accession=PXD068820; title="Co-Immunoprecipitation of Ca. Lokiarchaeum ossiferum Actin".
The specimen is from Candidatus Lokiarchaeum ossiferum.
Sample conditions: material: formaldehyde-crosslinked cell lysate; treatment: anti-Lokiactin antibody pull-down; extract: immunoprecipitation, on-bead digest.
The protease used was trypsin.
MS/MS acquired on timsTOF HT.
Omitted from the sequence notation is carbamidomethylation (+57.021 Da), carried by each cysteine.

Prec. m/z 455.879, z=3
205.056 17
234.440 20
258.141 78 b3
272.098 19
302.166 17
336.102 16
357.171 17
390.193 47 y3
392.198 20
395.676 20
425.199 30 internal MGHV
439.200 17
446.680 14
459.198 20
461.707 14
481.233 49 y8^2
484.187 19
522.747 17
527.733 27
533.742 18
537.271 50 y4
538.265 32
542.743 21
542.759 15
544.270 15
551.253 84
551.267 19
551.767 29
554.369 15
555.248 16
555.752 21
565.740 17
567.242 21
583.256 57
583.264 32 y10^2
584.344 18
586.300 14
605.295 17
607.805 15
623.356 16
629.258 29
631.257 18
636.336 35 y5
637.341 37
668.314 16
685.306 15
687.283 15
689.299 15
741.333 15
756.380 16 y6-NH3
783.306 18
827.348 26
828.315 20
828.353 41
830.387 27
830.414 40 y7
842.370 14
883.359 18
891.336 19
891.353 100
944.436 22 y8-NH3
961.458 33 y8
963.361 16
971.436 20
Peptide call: SIGM[Oxidation]MGHVFDQK
Match confidence: very strong
Elemental formula: C58H92N16O18S2 | Calculated mass: 1364.6217 Da | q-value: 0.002 | Protein match: ATP citrate synthase (NEF87_000072, A0ABY6HJT3) | Taxon: Candidatus Lokiarchaeum